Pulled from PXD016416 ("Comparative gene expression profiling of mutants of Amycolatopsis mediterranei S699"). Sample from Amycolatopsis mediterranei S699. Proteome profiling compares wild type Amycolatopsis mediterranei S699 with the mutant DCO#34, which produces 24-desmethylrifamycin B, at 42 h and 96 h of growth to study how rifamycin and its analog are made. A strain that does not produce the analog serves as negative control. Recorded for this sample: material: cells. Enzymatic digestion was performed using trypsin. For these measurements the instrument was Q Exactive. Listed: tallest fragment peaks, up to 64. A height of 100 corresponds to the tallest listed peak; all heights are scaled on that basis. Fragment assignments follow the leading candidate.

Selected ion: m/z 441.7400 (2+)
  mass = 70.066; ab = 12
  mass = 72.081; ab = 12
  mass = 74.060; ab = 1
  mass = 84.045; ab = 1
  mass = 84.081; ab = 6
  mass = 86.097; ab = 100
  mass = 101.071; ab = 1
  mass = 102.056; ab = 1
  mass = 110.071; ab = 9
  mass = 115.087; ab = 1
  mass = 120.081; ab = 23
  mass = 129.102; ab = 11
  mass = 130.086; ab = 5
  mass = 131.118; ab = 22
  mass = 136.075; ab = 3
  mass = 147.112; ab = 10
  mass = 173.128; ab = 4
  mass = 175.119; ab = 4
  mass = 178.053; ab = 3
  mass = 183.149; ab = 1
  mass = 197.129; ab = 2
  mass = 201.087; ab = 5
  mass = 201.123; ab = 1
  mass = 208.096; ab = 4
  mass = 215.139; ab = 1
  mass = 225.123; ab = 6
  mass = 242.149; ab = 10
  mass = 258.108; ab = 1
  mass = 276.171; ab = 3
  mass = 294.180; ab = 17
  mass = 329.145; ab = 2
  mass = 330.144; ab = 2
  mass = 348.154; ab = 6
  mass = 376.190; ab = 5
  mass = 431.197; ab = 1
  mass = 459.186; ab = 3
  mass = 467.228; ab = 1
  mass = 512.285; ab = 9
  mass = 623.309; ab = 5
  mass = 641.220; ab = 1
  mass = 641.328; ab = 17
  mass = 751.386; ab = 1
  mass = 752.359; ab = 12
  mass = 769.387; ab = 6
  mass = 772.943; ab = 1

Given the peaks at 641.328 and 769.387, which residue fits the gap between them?
The step is 128.059; glutamine (Q) has residue mass 128.059 and matches it.

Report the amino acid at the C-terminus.
K (lysine).

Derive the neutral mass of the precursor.
A neutral mass of 881.465 Da follows from (m/z − 1.00728) × 2.

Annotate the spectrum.
- 84.045: imm(E-H2O)
- 84.081: imm(K-NH3)
- 86.097: imm(L/I)
- 101.071: imm(Q)
- 102.056: imm(E)
- 120.081: imm(F)
- 129.102: y1-H2O
- 130.086: y1-NH3
- 147.112: y1
- 201.087: internal EA
- 225.123: b2-NH3
- 242.149: b2
- 258.108: internal QE
- 276.171: y2-H2O
- 294.180: y2
- 329.145: internal QEA
- 330.144: internal EAF-H2O
- 348.154: internal EAF
- 376.190: y6-H2O 2+
- 512.285: y4
- 641.328: y5
- 752.359: y6-NH3
- 769.387: y6

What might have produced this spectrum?
LQEAFFK - near certain

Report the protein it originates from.
Glutathione S-transferase (RAM_22090, A0A9R0U9Q5), residues 92 to 98.

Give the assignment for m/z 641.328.
The signal at m/z 641.328 is annotated y5: the last 5 residues (EAFFK), charge 1+.

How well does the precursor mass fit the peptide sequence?
Theoretical m/z = 441.7396, thus error = +0.8 ppm.